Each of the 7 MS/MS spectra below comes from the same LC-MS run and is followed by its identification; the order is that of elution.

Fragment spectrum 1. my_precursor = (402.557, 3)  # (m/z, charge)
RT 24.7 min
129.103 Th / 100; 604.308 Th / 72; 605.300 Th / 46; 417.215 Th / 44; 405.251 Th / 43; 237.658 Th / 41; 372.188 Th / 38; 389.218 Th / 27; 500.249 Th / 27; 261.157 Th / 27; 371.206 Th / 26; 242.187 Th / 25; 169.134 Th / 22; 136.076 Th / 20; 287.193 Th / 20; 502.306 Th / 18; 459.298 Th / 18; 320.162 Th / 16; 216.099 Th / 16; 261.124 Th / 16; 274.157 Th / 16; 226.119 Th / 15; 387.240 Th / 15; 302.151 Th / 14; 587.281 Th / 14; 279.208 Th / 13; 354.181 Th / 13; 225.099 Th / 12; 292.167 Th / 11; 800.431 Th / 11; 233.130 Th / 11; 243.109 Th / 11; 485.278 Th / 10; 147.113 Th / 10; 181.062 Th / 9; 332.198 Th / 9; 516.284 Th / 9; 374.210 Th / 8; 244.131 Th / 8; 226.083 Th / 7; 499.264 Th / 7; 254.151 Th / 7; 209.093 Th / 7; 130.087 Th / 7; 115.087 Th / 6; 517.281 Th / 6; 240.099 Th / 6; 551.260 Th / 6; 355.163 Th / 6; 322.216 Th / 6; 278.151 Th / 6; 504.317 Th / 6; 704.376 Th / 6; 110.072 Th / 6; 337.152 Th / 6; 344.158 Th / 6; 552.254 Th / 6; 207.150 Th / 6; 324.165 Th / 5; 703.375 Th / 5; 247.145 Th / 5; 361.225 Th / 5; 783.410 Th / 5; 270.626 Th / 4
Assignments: 147.113 = y1+ | 261.157 = y2+ | 389.218 = y3+ | 517.281 = y4+ | 604.308 = y5+ | 703.375 = y6+ | 800.431 = y7+ | 242.187 = b2+ | 405.251 = b3+ | 502.306 = b4+ | 129.103 = y1-H2O+ | 130.087 = y1-NH3+ | 244.131 = y2-NH3+ | 371.206 = y3-H2O+ | 372.188 = y3-NH3+ | 499.264 = y4-H2O+ | 500.249 = y4-NH3+ | 587.281 = y5-NH3+ | 783.410 = y7-NH3+ | 387.240 = b3-H2O+ | 485.278 = b4-NH3+ | 344.158 = int(SQQ) | 136.076 = Y immonium | 704.376 = y6+ M+1
Candidate peptides:
1. LKYPVSQQNK with an M+1 precursor (85%)
2. other (15%)
Modified residues: none; Elemental formula: C54H89N15O16; Calculated mass: 1203.6612 Da; From protein: Tyrosine-protein kinase BTK (BTK, Q06187); Order taken from the database: L1-K2

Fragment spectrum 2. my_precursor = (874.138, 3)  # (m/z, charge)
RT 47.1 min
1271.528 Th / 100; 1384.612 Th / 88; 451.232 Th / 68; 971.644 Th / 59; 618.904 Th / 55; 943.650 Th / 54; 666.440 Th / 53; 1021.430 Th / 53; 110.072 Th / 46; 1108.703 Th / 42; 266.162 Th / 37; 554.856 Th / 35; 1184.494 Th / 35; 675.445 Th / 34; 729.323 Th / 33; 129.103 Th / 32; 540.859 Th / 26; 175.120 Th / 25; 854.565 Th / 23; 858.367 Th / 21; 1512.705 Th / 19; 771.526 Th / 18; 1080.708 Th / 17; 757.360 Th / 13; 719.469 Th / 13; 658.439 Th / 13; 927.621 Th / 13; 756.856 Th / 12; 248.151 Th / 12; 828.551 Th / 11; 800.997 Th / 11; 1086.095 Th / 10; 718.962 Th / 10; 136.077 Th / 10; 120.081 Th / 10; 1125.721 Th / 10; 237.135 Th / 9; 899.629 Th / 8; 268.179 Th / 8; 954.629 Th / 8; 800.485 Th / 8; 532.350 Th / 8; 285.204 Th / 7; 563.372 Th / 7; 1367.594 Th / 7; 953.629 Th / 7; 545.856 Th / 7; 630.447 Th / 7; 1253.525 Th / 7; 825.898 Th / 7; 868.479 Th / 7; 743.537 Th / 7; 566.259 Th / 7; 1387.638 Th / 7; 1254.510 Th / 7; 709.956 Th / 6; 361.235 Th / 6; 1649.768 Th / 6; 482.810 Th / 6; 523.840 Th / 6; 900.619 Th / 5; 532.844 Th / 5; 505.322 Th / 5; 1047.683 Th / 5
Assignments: 175.120 = y1+ | 451.232 = y3+ | 566.259 = y4+ | 729.323 = y5+ | 858.367 = y6+ | 1021.430 = y7+ | 1184.494 = y8+ | 1271.528 = y9+ | 1384.612 = y10+ | 1512.705 = y11+ | 756.856 = y11++ | 1649.768 = y12+ | 285.204 = b2+ | 658.439 = b5+ | 771.526 = b6+ | 971.644 = b8+ | 1108.703 = b9+ | 554.856 = b9++ | 618.904 = b10++ | 675.445 = b11++ | 718.962 = b12++ | 1253.525 = y9-H2O+ | 1254.510 = y9-NH3+ | 1367.594 = y10-NH3+ | 268.179 = b2-NH3+ | 854.565 = b7-H2O+ | 953.629 = b8-H2O+ | 666.440 = b11-H2O++ | 709.956 = b12-H2O++ | 630.447 = a5+ | 743.537 = a6+ | 943.650 = a8+ | 1080.708 = a9+ | 237.135 = int(VH) | 266.162 = int(HK) | 110.072 = H immonium | 120.081 = F immonium | 136.077 = Y immonium | 719.469 = b12++ M+1 | 757.360 = y11++ M+1 | 954.629 = b8-H2O+ M+1
Candidate peptides:
1. KRLFLLTVHKLSYYEYDFER (99%)
Modified residues: none; Elemental formula: C125H186N30O32; Calculated mass: 2619.3849 Da; From protein: Tyrosine-protein kinase BTK (BTK, Q06187); Order taken from the database: K1-R2, L3-L5, T7-V8, F18-E19

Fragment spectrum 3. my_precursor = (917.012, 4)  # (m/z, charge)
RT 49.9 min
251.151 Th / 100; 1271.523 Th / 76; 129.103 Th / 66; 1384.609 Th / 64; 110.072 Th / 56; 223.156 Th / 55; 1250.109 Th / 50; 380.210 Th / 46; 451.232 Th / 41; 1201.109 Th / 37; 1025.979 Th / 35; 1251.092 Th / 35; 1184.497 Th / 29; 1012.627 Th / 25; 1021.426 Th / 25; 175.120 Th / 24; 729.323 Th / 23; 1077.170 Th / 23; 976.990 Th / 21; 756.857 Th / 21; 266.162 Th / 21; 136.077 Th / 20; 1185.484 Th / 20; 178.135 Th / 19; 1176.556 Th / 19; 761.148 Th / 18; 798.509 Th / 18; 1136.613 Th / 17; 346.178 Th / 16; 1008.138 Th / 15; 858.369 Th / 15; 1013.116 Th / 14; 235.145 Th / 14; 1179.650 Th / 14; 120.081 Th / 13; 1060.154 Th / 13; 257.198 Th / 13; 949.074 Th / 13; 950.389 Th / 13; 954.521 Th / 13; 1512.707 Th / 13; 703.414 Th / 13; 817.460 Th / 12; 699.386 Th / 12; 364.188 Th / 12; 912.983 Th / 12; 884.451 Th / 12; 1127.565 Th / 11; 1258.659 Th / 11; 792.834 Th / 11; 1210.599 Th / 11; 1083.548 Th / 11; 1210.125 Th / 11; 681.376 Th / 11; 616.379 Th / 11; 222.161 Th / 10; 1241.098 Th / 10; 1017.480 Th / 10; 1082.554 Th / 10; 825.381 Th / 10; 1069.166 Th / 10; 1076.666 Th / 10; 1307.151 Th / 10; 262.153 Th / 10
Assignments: 175.120 = y1+ | 451.232 = y3+ | 729.323 = y5+ | 858.369 = y6+ | 1021.426 = y7+ | 1184.497 = y8+ | 1271.523 = y9+ | 1384.609 = y10+ | 1512.707 = y11+ | 756.857 = y11++ | 825.381 = y12++ | 1136.613 = y27+++ | 257.198 = b2+ | 129.103 = b2++ | 1008.138 = b17++ | 1076.666 = b18++ | 798.509 = b20+++ | 346.178 = int(LSY-H2O) | 364.188 = int(LSY) | 110.072 = H immonium | 120.081 = F immonium | 136.077 = Y immonium | 1077.170 = b18++ M+1
Candidate peptides:
1. KKTSPLNFKKRLFLLTVHKLSYYEYDFER with an M+1 precursor (90%)
Modified residues: none; Elemental formula: C174H267N43O44; Calculated mass: 3662.9977 Da; From protein: Tyrosine-protein kinase BTK (BTK, Q06187); Order taken from the database: T3-V17, Y25-D26, F27-E28

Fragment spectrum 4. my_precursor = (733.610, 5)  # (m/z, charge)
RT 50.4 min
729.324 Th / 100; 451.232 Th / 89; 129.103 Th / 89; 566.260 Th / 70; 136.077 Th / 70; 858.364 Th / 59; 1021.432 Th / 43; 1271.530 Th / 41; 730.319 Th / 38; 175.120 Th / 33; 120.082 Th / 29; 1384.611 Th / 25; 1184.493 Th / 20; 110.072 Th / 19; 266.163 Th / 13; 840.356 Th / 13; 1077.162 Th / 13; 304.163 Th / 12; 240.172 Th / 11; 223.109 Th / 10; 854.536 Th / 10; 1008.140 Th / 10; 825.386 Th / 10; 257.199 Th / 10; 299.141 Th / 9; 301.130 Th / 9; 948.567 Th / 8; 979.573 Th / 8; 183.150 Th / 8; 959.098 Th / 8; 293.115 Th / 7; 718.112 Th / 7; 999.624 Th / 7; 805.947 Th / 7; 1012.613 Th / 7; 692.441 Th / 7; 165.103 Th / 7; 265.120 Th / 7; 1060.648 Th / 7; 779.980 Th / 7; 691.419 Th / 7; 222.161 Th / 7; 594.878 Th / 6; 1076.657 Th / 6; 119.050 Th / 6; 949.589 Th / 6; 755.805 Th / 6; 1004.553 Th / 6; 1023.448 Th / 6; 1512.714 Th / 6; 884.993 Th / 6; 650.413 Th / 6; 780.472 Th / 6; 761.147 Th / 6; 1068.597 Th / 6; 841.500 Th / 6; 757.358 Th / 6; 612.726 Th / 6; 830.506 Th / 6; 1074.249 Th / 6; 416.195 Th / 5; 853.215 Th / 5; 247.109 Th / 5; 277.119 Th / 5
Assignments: 175.120 = y1+ | 304.163 = y2+ | 451.232 = y3+ | 566.260 = y4+ | 729.324 = y5+ | 858.364 = y6+ | 1021.432 = y7+ | 1184.493 = y8+ | 1271.530 = y9+ | 1384.611 = y10+ | 1512.714 = y11+ | 825.386 = y12++ | 257.199 = b2+ | 129.103 = b2++ | 1008.140 = b17++ | 1076.657 = b18++ | 718.112 = b18+++ | 840.356 = y6-H2O+ | 240.172 = b2-NH3+ | 949.589 = b16-H2O++ | 999.624 = b17-NH3++ | 265.120 = int(YE-CO) | 266.163 = int(HK) | 277.119 = int(FE) | 293.115 = int(YE) | 110.072 = H immonium | 120.082 = F immonium | 136.077 = Y immonium | 1077.162 = b18++ M+1
Candidate peptides:
1. KKTSPLNFKKRLFLLTVHKLSYYEYDFER (90%)
Modified residues: none; Elemental formula: C174H267N43O44; Calculated mass: 3662.9977 Da; From protein: Tyrosine-protein kinase BTK (BTK, Q06187); Order taken from the database: T3-V17

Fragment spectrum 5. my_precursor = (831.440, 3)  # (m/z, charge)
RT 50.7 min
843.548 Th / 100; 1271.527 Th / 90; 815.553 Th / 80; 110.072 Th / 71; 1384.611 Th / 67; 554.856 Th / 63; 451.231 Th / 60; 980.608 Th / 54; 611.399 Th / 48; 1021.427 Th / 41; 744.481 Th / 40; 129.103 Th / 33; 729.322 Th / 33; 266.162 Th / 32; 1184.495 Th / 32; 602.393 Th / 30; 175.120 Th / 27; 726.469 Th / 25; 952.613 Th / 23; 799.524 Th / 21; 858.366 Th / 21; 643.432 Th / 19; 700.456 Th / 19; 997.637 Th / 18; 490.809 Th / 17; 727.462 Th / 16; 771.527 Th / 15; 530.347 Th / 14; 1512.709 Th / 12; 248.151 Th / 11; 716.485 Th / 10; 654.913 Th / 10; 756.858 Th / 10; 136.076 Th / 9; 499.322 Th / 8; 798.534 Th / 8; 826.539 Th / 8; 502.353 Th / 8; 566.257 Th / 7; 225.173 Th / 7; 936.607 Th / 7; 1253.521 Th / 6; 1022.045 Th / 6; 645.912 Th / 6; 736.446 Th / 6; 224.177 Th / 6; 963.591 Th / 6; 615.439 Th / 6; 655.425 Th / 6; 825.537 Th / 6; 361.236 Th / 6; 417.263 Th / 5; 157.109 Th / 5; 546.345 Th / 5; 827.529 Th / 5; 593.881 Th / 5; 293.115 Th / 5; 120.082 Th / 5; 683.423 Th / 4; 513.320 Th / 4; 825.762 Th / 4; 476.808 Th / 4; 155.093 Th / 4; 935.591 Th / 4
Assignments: 175.120 = y1+ | 451.231 = y3+ | 566.257 = y4+ | 729.322 = y5+ | 858.366 = y6+ | 1021.427 = y7+ | 1184.495 = y8+ | 1271.527 = y9+ | 1384.611 = y10+ | 1512.709 = y11+ | 756.858 = y11++ | 417.263 = b3+ | 530.347 = b4+ | 643.432 = b5+ | 744.481 = b6+ | 843.548 = b7+ | 980.608 = b8+ | 490.809 = b8++ | 554.856 = b9++ | 611.399 = b10++ | 654.913 = b11++ | 736.446 = b12++ | 157.109 = y1-H2O+ | 1253.521 = y9-H2O+ | 513.320 = b4-NH3+ | 726.469 = b6-H2O+ | 825.537 = b7-H2O+ | 546.345 = b9-NH3++ | 602.393 = b10-H2O++ | 645.912 = b11-H2O++ | 502.353 = a4+ | 615.439 = a5+ | 716.485 = a6+ | 815.553 = a7+ | 952.613 = a8+ | 825.762 = p-NH3+++ | 266.162 = int(HK) | 293.115 = int(YE) | 110.072 = H immonium | 120.082 = F immonium | 136.076 = Y immonium
Candidate peptides:
1. RLFLLTVHKLSYYEYDFER (99%)
Modified residues: none; Elemental formula: C119H174N28O31; Calculated mass: 2491.2900 Da; From protein: Tyrosine-protein kinase BTK (BTK, Q06187); Order taken from the database: R1-F3, F17-E18

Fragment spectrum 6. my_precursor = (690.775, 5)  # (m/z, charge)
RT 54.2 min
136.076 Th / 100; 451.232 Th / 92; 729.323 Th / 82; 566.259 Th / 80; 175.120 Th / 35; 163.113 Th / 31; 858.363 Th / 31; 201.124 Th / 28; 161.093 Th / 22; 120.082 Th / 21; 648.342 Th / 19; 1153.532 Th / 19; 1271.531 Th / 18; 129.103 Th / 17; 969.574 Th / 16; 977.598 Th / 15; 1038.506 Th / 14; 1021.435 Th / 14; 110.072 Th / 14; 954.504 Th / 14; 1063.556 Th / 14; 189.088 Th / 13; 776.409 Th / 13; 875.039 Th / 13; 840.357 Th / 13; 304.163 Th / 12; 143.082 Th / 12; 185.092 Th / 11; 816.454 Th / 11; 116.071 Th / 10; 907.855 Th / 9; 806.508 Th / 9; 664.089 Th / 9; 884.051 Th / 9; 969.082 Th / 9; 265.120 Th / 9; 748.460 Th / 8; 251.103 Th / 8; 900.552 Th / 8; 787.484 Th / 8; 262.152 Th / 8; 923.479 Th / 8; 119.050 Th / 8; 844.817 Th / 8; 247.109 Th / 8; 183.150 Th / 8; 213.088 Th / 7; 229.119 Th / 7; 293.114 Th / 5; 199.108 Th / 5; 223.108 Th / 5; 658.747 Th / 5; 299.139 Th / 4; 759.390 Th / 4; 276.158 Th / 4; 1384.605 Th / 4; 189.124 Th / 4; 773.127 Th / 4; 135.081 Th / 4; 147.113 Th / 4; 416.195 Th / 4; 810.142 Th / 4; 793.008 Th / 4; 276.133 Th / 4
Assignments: 175.120 = y1+ | 304.163 = y2+ | 451.232 = y3+ | 566.259 = y4+ | 729.323 = y5+ | 858.363 = y6+ | 1021.435 = y7+ | 1271.531 = y9+ | 1384.605 = y10+ | 969.574 = b16++ | 907.855 = b22+++ | 840.357 = y6-H2O+ | 213.088 = b2-H2O+ | 116.071 = a1+ | 185.092 = int(SP) | 201.124 = int(TV) | 223.108 = int(SY-CO) | 251.103 = int(SY) | 265.120 = int(YE-CO) | 293.114 = int(YE) | 110.072 = H immonium | 120.082 = F immonium | 136.076 = Y immonium
Candidate peptides:
1. [Acetyl]-TSPLNFKKRLFLLTVHKLSYYEYDFER (90%)
Modified residues: acetylation on the N-terminus; Elemental formula: C164H245N39O43; Calculated mass: 3448.8183 Da; From protein: Tyrosine-protein kinase BTK (BTK, Q06187); Order taken from the database: T1-H16, S19-Y20

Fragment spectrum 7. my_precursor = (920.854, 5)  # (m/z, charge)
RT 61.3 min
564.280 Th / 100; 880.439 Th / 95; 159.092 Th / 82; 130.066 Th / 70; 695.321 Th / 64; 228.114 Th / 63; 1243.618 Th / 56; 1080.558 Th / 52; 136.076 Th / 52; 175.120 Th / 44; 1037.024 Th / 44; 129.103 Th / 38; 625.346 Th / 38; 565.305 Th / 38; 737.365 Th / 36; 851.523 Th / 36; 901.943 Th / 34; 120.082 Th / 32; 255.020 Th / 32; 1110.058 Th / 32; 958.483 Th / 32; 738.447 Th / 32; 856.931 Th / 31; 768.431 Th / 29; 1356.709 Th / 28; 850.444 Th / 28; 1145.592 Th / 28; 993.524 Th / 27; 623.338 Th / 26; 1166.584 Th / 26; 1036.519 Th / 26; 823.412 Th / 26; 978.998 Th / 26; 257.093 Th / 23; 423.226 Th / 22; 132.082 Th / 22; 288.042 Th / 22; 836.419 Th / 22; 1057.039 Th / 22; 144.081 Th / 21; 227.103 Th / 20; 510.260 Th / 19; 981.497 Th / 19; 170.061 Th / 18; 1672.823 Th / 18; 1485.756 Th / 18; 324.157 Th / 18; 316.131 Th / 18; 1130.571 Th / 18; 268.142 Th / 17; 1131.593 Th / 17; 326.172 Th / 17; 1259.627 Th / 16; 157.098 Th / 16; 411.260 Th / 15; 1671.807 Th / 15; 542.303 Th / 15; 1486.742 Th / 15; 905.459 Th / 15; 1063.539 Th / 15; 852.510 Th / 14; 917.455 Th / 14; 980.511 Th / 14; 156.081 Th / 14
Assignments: 175.120 = y1+ | 564.280 = y4+ | 695.321 = y5+ | 823.412 = y6+ | 880.439 = y7+ | 993.524 = y8+ | 1080.558 = y9+ | 1243.618 = y10+ | 1356.709 = y11+ | 1485.756 = y12+ | 1671.807 = y13+ | 836.419 = y13++ | 901.943 = y14++ | 958.483 = y15++ | 1036.519 = y17++ | 1110.058 = y18++ | 1145.592 = y19++ | 316.131 = b2+ | 905.459 = b15++ | 1063.539 = y9-NH3+ | 917.455 = p-NH3^5 | 129.103 = int(GV-CO) | 157.098 = int(GV) | 227.103 = int(PE) | 324.157 = int(PPE) | 326.172 = int(PEV) | 423.226 = int(PPEV) | 120.082 = F immonium | 136.076 = Y immonium | 159.092 = W immonium | 1037.024 = y17++ M+1 | 1672.823 = y13+ M+1
Candidate peptides:
1. [Acetyl]-WSPPEVLMYSKFSSKSDIWAFGVLMWEIYSLGKMPYER (90%)
Modified residues: acetylation on the N-terminus; Elemental formula: C218H315N47O57S3; Calculated mass: 4599.2357 Da; From protein: Tyrosine-protein kinase BTK (BTK, Q06187); Order taken from the database: W1-S2, P3-K15, S16-W19, G22-V23, P35-E37

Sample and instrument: The sample analysed here came from Homo sapiens. The peptides come from proteins digested with trypsin. Precursor fragmentation: HCD.